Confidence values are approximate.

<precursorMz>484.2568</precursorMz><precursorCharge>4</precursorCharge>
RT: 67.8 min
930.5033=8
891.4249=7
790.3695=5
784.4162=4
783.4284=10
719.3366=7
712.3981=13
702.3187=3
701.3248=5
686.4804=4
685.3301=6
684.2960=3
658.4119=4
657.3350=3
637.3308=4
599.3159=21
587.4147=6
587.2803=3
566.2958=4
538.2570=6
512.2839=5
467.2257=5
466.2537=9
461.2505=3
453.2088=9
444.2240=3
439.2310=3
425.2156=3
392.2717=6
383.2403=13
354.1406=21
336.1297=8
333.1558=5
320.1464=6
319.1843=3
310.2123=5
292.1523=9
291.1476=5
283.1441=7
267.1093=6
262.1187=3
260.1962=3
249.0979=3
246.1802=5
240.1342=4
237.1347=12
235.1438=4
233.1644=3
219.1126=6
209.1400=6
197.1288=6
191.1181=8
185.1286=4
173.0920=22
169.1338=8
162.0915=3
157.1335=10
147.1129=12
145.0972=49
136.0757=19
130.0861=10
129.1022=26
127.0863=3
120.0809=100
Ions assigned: Imm-F 120.0809, a2 145.0972, y1-H2O 129.1022, b2 173.0920, internal-SEH 354.1406, y5 599.3159, y3 383.2403, y6 712.3981, y1 147.1129, internal-HV 237.1347, internal-AI-CO 157.1335, y7 783.4284, y1-NH3 130.0861, internal-SEHV 453.2088, y8 930.5033, internal-SEH-H2O 336.1297, internal-FA-CO 191.1181, b8 891.4249, internal-HV-CO 209.1400, internal-FA 219.1126, internal-EH 267.1093, internal-FNA 333.1558, internal-LSEH 467.2257, y4 512.2839, y2 246.1802, internal-AI 185.1286, internal-EH-H2O 249.0979, internal-KFNA 461.2505, internal-FN 262.1187
Hits:
* TAEEKFNAIFALSEHVK 99%
Formula: C88H136N22O27
Calculated monoisotopic mass: 1932.9945 Da
Backbone bonds with an ion: 10 of 16
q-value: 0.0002
From protein: Methyl-accepting chemotaxis protein (TDE_2549, Q73JZ0)
Position in protein: 577-593

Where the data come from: The sample comes from Treponema denticola ATCC 35405. Recorded for this sample: strain: ATCC 35405. Proteolytic enzyme: trypsin. Instrument for these spectra: Q Exactive.